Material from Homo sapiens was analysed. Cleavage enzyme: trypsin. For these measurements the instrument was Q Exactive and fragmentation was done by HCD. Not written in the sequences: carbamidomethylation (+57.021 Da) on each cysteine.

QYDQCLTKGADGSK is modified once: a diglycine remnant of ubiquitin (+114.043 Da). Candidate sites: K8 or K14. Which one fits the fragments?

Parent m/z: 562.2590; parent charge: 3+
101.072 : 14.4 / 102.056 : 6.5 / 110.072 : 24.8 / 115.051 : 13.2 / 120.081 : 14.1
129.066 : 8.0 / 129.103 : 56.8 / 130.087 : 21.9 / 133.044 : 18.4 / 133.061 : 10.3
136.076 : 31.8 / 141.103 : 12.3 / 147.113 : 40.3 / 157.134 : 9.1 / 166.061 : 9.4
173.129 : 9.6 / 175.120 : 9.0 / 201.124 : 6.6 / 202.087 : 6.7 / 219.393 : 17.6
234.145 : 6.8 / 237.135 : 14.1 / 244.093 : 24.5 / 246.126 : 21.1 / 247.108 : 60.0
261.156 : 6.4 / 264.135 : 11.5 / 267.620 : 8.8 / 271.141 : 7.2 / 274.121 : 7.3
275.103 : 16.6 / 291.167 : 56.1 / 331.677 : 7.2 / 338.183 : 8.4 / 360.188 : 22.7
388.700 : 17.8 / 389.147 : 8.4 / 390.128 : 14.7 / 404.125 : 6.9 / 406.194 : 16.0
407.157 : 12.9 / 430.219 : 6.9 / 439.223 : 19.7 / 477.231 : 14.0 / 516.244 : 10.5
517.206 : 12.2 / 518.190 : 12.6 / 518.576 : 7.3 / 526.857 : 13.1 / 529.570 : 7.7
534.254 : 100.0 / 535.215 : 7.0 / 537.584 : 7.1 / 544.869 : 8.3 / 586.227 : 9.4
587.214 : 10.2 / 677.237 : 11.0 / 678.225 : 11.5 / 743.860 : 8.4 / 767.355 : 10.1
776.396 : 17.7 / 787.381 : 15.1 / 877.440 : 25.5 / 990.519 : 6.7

The modification is assigned to K8: QYDQCLTK(gg)GADGSK. When tested against y_1 at 147.113, y_3 at 291.167 and y_6 at 534.254, the placement at K8 holds and the placement at K14 does not.

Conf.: almost certain
Annotated peaks: 147.113 -> y_1; 234.145 -> y_2; 291.167 -> y_3; 406.194 -> y_4; 477.231 -> y_5; 534.254 -> y_6; 776.396 -> y_7; 388.700 -> y_7^2; 877.440 -> y_8; 439.223 -> y_8^2; 990.519 -> y_9; 407.157 -> b_3; 535.215 -> b_4; 129.103 -> y_1-H2O; 130.087 -> y_1-NH3; 516.244 -> y_6-H2O; 430.219 -> y_8-H2O^2; 274.121 -> b_2-H2O; 275.103 -> b_2-NH3; 389.147 -> b_3-H2O; 390.128 -> b_3-NH3; 517.206 -> b_4-H2O; 518.190 -> b_4-NH3; 677.237 -> b_5-H2O; 678.225 -> b_5-NH3; 101.072 -> a_1; 264.135 -> a_2; 129.066 -> int GA; 244.093 -> int DQ; 404.125 -> int DQC; 133.044 -> immonium C(cam); 136.076 -> immonium Y